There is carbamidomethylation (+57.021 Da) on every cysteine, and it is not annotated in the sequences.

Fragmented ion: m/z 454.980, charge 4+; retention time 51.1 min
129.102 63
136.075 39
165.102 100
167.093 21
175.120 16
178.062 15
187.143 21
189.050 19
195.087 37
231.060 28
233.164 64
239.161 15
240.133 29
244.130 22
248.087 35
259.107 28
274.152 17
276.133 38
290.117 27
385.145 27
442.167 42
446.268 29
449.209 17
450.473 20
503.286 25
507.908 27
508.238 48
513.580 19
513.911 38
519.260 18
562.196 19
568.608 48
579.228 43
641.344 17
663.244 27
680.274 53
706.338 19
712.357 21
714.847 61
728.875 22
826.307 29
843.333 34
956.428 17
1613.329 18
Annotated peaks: 248.09 = y2 +ND, 385.15 = y3 +H, 442.17 = y4 +G, 579.23 = y5 +H, 290.12 = y5++, 680.27 = y6 +T, 843.33 = y7 +Y, 956.43 = y8 +L, 714.85 = y12++, 568.61 = y14+++ +FQ, 231.06 = y2-NH3, 562.20 = y5-NH3, 663.24 = y6-NH3, 826.31 = y7-NH3, 706.34 = y12-NH3++, 233.16 = a2, 450.47 = precursor-H2O++++, 167.09 = internal HG-CO, 195.09 = internal HG, 244.13 = internal KD, 276.13 = internal FQ, 136.08 = Imm-Y
Suggested sequence: IFQKDKTLYTHGHND (confidence 0.99)
Calculated mass: 1815.8904 Da; Matched intensity: 55%; Bond coverage: 9 of 14; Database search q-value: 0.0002; Observed mass: 1815.891 Da

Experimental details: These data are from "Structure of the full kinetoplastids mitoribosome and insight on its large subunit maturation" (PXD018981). The study covers Leishmania tarentolae and Trypanosoma cruzi cruzi. Proteins were cut into peptides with trypsin. The instrument used was Q Exactive.